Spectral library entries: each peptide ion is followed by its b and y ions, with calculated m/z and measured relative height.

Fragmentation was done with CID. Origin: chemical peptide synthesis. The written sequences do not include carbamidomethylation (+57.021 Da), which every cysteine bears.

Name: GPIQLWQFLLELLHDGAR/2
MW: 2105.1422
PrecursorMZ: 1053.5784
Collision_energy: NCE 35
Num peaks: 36
303.1775 13 y3
396.2242 13 b4
418.2045 11 y4
509.3082 10 b5
512.2827 2 y9 2+
555.2634 48 y5
642.3589 9 y11 2+
668.3475 58 y6
695.3875 26 b6
706.3882 7 y12 2+
781.4315 40 y7
799.4279 25 y13 2+
823.4461 18 b7
855.9699 10 y14 2+
902.4932 18 b15 2+
910.4741 100 y8
966.5225 25 b17 2+
970.5145 9 b8
976.5413 15 y16 2+
1023.5582 74 y9
1025.0676 58 y17 2+
1083.5986 20 b9
1136.6422 52 y10
1196.6826 22 b10
1283.7107 78 y11
1325.7252 29 b11
1411.7692 59 y12
1438.8093 34 b12
1551.8933 21 b13
1597.8485 61 y13
1688.9523 16 b14
1710.9326 20 y14
1803.9792 18 b15
1838.9912 4 y15
1932.0378 14 b17
1952.0752 1 y16

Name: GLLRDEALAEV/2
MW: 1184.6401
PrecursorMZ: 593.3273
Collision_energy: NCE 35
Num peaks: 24
247.1288 4 y2
278.1661 1 b5 2+
284.1969 1 b3
318.1660 8 y3
342.6874 1 b6 2+
378.2060 1 b7 2+
431.2500 3 y4
434.7480 2 b8 2+
440.2980 1 b4
451.7325 1 y8 2+
470.2665 8 b9 2+
508.2746 1 y9 2+
534.7878 100 b10 2+
564.8166 5 y10 2+
631.3297 1 y6
684.3675 3 b6
746.3567 1 y7
755.4046 4 b7
868.4887 17 b8
902.4578 1 y8
939.5258 20 b9
1015.5419 1 y9
1068.5684 3 b10
1128.6259 1 y10

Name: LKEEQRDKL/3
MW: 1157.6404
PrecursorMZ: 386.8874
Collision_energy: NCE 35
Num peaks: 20
132.1019 2 y1
242.1863 6 b2
260.1969 3 y2
266.1661 1 y4 2+
314.6687 1 b5 2+
330.1954 29 y5 2+
375.2238 6 y3
394.7167 3 y6 2+
450.2327 30 b7 2+
459.2380 74 y7 2+
500.2715 7 b4
514.2802 17 b8 2+
523.2855 100 y8 2+
531.3250 1 y4
628.3301 1 b5
659.3835 2 y5
784.4312 1 b6
788.4261 1 y6
899.4581 1 b7
917.4687 1 y7

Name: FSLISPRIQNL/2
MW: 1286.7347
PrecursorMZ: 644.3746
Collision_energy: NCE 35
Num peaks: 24
235.1077 2 b2
246.1448 3 y2
322.1979 1 y5 2+
348.1918 12 b3
370.7243 1 y6 2+
374.2034 2 y3
401.2345 1 b7 2+
414.2403 1 y7 2+
461.2758 21 b4
470.7823 2 y8 2+
487.2875 1 y4
527.3244 16 y9 2+
548.3079 10 b5
570.8404 5 y10 2+
578.8273 17 b10 2+
740.4413 50 y6
801.4617 2 b7
827.4734 100 y7
914.5458 5 b8
940.5574 26 y8
1042.6044 12 b9
1053.6415 5 y9
1140.6736 1 y10
1156.6473 1 b10

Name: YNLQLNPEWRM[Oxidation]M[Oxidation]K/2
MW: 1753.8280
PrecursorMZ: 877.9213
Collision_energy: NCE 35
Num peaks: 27
278.1135 10 b2
294.1482 4 y2
391.1976 17 b3
441.1836 9 y3
505.2333 14 y7 2+
519.2562 21 b4
562.2548 6 y8 2+
597.2847 19 y4
632.3402 38 b5
731.3508 23 b11 2+
739.3682 28 y11 2+
746.3832 72 b6
783.3640 48 y5
796.3896 18 y12 2+
804.8685 24 b12 2+
843.4359 16 b7
912.4066 1 y6
972.4785 13 b8
1009.4594 100 y7
1123.5023 44 y8
1158.5579 7 b9
1236.5864 25 y9
1314.6589 5 b10
1364.6449 6 y10
1461.6943 5 b11
1477.7290 1 y11
1608.7297 3 b12